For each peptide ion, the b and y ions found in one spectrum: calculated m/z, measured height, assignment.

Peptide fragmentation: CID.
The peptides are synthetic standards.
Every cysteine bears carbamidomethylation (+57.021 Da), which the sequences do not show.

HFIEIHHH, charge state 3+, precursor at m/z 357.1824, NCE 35
156.077 (rel. 0.52) y1
215.601 (rel. 0.21) y3++
264.134 (rel. 0.01) b4++
272.143 (rel. 1.00) y4++
285.135 (rel. 0.19) b2
293.136 (rel. 0.08) y2
336.664 (rel. 0.06) y5++
389.206 (rel. 0.13) b6++
393.206 (rel. 0.10) y6++
398.219 (rel. 0.10) b3
430.195 (rel. 0.20) y3
457.735 (rel. 0.67) b7++
466.741 (rel. 0.88) y7++
527.261 (rel. 0.58) b4
543.279 (rel. 0.06) y4
640.345 (rel. 0.10) b5
672.321 (rel. 0.04) y5
777.404 (rel. 0.24) b6

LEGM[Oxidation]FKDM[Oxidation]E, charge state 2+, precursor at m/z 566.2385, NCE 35
243.134 (rel. 0.31) b2
295.096 (rel. 0.04) y2
300.155 (rel. 0.06) b3
343.147 (rel. 0.01) y5++
361.681 (rel. 0.02) b6++
410.123 (rel. 0.05) y3
416.664 (rel. 0.01) y6++
419.194 (rel. 0.04) b7++
445.175 (rel. 0.11) y7++
447.191 (rel. 0.15) b4
492.712 (rel. 0.24) b8++
509.696 (rel. 0.17) y8++
538.218 (rel. 0.19) y4
594.259 (rel. 0.04) b5
685.286 (rel. 0.29) y5
722.354 (rel. 0.06) b6
832.322 (rel. 0.06) y6
837.381 (rel. 0.09) b7
889.343 (rel. 1.00) y7
984.417 (rel. 0.06) b8
1018.386 (rel. 0.06) y8

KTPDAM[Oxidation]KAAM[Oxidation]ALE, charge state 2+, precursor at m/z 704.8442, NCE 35
230.150 (rel. 0.15) b2
332.182 (rel. 0.10) y3
442.230 (rel. 0.25) b4
479.217 (rel. 0.10) y4
513.267 (rel. 0.05) b5
539.257 (rel. 0.20) b10++
550.254 (rel. 0.05) y5
574.776 (rel. 0.20) b11++
590.273 (rel. 0.95) y11++
621.291 (rel. 0.05) y6
631.318 (rel. 1.00) b12++
640.797 (rel. 0.65) y12++
660.302 (rel. 0.20) b6
749.386 (rel. 0.15) y7
788.397 (rel. 0.15) b7
859.434 (rel. 0.10) b8
896.422 (rel. 0.10) y8
930.471 (rel. 0.15) b9
967.459 (rel. 0.40) y9
1179.538 (rel. 0.90) y11
1280.586 (rel. 0.10) y12

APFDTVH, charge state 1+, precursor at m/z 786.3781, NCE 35
255.145 (rel. 0.03) y2
316.166 (rel. 0.04) b3
356.193 (rel. 0.11) y3
431.193 (rel. 0.33) b4
471.220 (rel. 0.40) y4
532.240 (rel. 0.15) b5
618.288 (rel. 0.35) y5
631.309 (rel. 1.00) b6
715.341 (rel. 0.13) y6

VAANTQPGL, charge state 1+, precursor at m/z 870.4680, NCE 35
286.176 (rel. 0.03) y3
356.193 (rel. 0.03) b4
414.235 (rel. 0.05) y4
457.241 (rel. 0.03) b5
515.282 (rel. 0.02) y5
585.299 (rel. 1.00) b6
629.325 (rel. 0.02) y6
682.352 (rel. 0.03) b7
700.362 (rel. 0.06) y7
739.373 (rel. 0.03) b8

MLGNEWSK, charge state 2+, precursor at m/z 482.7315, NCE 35
234.145 (rel. 0.02) y2
245.132 (rel. 0.21) b2
302.153 (rel. 0.02) b3
416.196 (rel. 0.01) b4
417.211 (rel. 0.04) y7++
420.224 (rel. 0.03) y3
545.239 (rel. 0.01) b5
549.267 (rel. 0.02) y4
663.310 (rel. 0.03) y5
720.331 (rel. 1.00) y6
731.318 (rel. 0.01) b6
833.415 (rel. 0.18) y7

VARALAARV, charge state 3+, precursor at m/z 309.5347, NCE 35
171.113 (rel. 0.05) b2
173.116 (rel. 0.01) y3++
199.629 (rel. 0.01) b4++
208.634 (rel. 0.13) y4++
256.171 (rel. 0.21) b5++
265.176 (rel. 0.03) y5++
274.187 (rel. 0.03) y2
291.690 (rel. 0.17) b6++
300.695 (rel. 0.36) y6++
327.214 (rel. 0.06) b3
345.224 (rel. 0.20) y3
378.746 (rel. 0.24) y7++
398.251 (rel. 0.04) b4
405.259 (rel. 0.04) b8++
414.264 (rel. 1.00) y8++
416.262 (rel. 0.44) y4
511.335 (rel. 0.07) b5

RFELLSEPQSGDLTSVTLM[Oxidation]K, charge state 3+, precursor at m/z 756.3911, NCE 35
254.644 (rel. 0.02) y4++
273.655 (rel. 0.01) b4++
294.148 (rel. 0.08) y2
330.197 (rel. 0.02) b5++
347.694 (rel. 0.02) y6++
373.713 (rel. 0.02) b6++
398.218 (rel. 0.06) y7++
407.232 (rel. 0.07) y3
433.219 (rel. 0.03) b3
438.235 (rel. 0.04) b7++
454.760 (rel. 0.03) y8++
486.761 (rel. 0.05) b8++
508.280 (rel. 0.56) y4
512.273 (rel. 0.06) y9++
540.784 (rel. 0.06) y10++
546.303 (rel. 0.14) b4
550.790 (rel. 0.09) b9++
584.300 (rel. 0.09) y11++
594.306 (rel. 0.23) b10++
607.348 (rel. 0.19) y5
622.817 (rel. 0.12) b11++
648.329 (rel. 0.07) y12++
659.388 (rel. 0.30) b5
680.331 (rel. 0.29) b12++
694.380 (rel. 0.43) y6
696.856 (rel. 1.00) y13++
736.873 (rel. 0.28) b13++
746.420 (rel. 0.15) b6
787.396 (rel. 0.32) b14++
795.428 (rel. 0.42) y7
804.893 (rel. 0.18) y15++
830.912 (rel. 0.16) b15++
861.435 (rel. 0.15) y16++
875.462 (rel. 0.78) b7
880.447 (rel. 0.58) b16++
908.512 (rel. 0.17) y8
917.977 (rel. 0.06) y17++
930.971 (rel. 0.20) b17++
972.515 (rel. 0.03) b8
987.513 (rel. 0.19) b18++
1023.539 (rel. 0.12) y9
1056.032 (rel. 0.05) y19++
1061.030 (rel. 0.33) b19++
1080.561 (rel. 0.14) y10
1100.573 (rel. 0.09) b9
1167.593 (rel. 0.10) y11
1187.605 (rel. 0.04) b10
1244.627 (rel. 0.02) b11
1295.651 (rel. 0.01) y12
1359.654 (rel. 0.02) b12
1392.704 (rel. 0.02) y13